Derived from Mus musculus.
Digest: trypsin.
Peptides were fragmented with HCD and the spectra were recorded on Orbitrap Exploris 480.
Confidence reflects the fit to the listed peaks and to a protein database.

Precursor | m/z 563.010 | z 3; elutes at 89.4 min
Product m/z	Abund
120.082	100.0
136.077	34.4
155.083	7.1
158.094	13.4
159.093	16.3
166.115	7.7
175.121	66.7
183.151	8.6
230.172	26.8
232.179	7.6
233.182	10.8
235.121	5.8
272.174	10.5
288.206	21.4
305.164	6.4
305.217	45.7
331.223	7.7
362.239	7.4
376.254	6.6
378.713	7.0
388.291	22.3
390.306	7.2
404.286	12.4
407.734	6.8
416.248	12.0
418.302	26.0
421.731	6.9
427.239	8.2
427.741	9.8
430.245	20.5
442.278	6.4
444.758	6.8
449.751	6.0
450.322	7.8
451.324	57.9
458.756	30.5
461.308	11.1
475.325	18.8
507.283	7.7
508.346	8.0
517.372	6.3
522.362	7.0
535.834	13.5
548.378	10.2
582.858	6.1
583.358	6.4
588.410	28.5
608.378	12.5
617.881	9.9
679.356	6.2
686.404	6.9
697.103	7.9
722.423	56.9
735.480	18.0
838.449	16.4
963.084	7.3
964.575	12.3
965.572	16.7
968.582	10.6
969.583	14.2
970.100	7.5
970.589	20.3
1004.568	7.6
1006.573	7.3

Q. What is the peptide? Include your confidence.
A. [TMTpro]-GLLFVPPNVDRR
P(correct): 99%
Alternative assignments: nothing close

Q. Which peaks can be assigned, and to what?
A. 120.082 (immonium F), 158.094 (y1-NH3), 166.115 (y2++), 175.121 (y1), 305.217 (intact tag), 331.223 (y2), 362.239 (b1), 378.713 (y6++), 427.239 (y7++), 475.325 (b2), 588.410 (b3), 679.356 (internal PPNVDR), 735.480 (b4)

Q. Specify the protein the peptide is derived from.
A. Leucine-rich repeat and fibronectin type-III domain-containing protein 4 (Lrfn4, Q80XU8), residues 38 to 49.

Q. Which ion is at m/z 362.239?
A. At m/z 362.239: b1, corresponding to the first residue (G), charge 1+.